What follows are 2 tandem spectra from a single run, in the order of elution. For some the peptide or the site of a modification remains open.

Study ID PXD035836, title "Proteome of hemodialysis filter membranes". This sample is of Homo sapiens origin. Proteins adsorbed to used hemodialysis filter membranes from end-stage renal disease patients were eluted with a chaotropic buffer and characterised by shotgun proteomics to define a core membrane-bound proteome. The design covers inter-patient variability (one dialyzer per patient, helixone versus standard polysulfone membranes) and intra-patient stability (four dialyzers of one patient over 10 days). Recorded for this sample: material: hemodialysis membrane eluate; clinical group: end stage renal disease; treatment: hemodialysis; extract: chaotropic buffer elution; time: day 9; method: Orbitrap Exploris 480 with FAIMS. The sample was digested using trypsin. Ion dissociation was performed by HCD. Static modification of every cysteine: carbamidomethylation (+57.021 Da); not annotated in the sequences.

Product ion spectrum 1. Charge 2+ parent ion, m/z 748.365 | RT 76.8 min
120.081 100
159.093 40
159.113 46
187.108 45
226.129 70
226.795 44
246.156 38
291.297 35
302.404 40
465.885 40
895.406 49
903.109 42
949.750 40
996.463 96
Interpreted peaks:
ion	m/z
imm F	120.081
y8	996.463
y7	895.406
a2	159.113
b2	187.108
y2	246.156
Assignment: SVAELTQQMFDAR [90%]
Calculated mass: 1494.7137 Da; Explained intensity: 52%; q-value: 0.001; Measured neutral mass: 1494.715 Da; Cleavage: one end was not made by the enzyme; Order not fixed by the main ion series: S1-V2, A3-L5, Q7-D11, A12-R13

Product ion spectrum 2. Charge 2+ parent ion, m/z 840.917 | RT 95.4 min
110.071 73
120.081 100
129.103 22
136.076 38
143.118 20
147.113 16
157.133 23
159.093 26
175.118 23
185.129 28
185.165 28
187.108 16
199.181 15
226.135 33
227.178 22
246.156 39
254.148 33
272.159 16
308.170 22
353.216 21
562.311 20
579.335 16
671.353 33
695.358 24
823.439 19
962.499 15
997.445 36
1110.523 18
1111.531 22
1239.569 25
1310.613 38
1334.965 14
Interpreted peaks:
ion	m/z
imm F	120.081
y2	246.156
y11	1310.613
y8	997.445
b3-H2O	254.148
b2	185.129
y10	1239.569
y1	175.118
a2	157.133
y9 M+1	1111.531
b4-H2O	353.216
y9	1110.523
b3	272.159
internal SV	187.108
Assignment: ALSVAELTQ(deam)QMFDAR [45%]; alternatively ALSVAELTQQ(deam)MFDAR [45%]
Measured neutral mass: 1679.819 Da